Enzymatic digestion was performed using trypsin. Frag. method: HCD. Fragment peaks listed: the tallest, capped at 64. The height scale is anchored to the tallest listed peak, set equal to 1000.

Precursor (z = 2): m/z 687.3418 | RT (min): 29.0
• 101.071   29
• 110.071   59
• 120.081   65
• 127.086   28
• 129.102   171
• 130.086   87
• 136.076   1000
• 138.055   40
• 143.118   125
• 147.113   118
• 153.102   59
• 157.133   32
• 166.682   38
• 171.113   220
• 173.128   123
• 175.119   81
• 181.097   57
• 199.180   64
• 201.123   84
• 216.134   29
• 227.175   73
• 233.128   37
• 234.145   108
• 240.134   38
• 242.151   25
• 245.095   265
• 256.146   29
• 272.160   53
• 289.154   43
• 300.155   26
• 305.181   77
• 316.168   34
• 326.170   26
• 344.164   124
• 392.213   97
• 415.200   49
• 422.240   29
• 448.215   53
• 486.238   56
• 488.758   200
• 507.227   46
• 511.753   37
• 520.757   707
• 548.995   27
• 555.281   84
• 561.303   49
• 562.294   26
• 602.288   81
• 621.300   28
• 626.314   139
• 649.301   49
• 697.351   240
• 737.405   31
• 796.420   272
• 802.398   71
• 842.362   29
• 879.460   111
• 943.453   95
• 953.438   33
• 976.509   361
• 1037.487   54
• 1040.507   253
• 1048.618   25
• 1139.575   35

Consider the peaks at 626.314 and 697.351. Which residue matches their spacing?
The spacing of 71.037 matches alanine (A), whose residue mass is 71.037.

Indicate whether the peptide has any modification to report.
Yes. Mods: oxidation on M5.

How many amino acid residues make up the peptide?
13 amino acid residues.

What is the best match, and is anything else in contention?
VAYPM(ox)VAAYSASK (prob. 0.99)

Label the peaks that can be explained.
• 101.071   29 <unknown>
• 110.071   59 <unknown>
• 120.081   65 <unknown>
• 127.086   28 <unknown>
• 129.102   171 <y1-H2O>
• 130.086   87 <y1-NH3>
• 136.076   1000 <Imm-Y>
• 138.055   40 <unknown>
• 143.118   125 <a2>
• 147.113   118 <y1>
• 153.102   59 <b2-H2O>
• 157.133   32 <unknown>
• 166.682   38 <unknown>
• 171.113   220 <b2>
• 173.128   123 <unknown>
• 175.119   81 <unknown>
• 181.097   57 <unknown>
• 199.180   64 <unknown>
• 201.123   84 <unknown>
• 216.134   29 <y2-H2O>
• 227.175   73 <unknown>
• 233.128   37 <unknown>
• 234.145   108 <y2>
• 240.134   38 <unknown>
• 242.151   25 <VAA internal>
• 245.095   265 <PM(ox) internal>
• 256.146   29 <unknown>
• 272.160   53 <unknown>
• 289.154   43 <unknown>
• 300.155   26 <unknown>
• 305.181   77 <y3>
• 316.168   34 <b3-H2O>
• 326.170   26 <unknown>
• 344.164   124 <PM(ox)V internal>
• 392.213   97 <y4>
• 415.200   49 <PM(ox)VA internal>
• 422.240   29 <unknown>
• 448.215   53 <unknown>
• 486.238   56 <PM(ox)VAA internal>
• 488.758   200 <y10-CH4SO^2>
• 507.227   46 <YPM(ox)V internal>
• 511.753   37 <y10-H2O^2>
• 520.757   707 <y10^2>
• 548.995   27 <unknown>
• 555.281   84 <y5>
• 561.303   49 <unknown>
• 562.294   26 <unknown>
• 602.288   81 <y11^2>
• 621.300   28 <unknown>
• 626.314   139 <y6>
• 649.301   49 <PM(ox)VAAY internal>
• 697.351   240 <y7>
• 737.405   31 <unknown>
• 796.420   272 <y8>
• 802.398   71 <unknown>
• 842.362   29 <unknown>
• 879.460   111 <y9-CH4SO>
• 943.453   95 <y9>
• 953.438   33 <unknown>
• 976.509   361 <y10-CH4SO>
• 1037.487   54 <unknown>
• 1040.507   253 <y10>
• 1048.618   25 <unknown>
• 1139.575   35 <y11-CH4SO>

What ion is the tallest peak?
The signal at m/z 136.076 corresponds to Imm-Y, namely the immonium ion of tyrosine.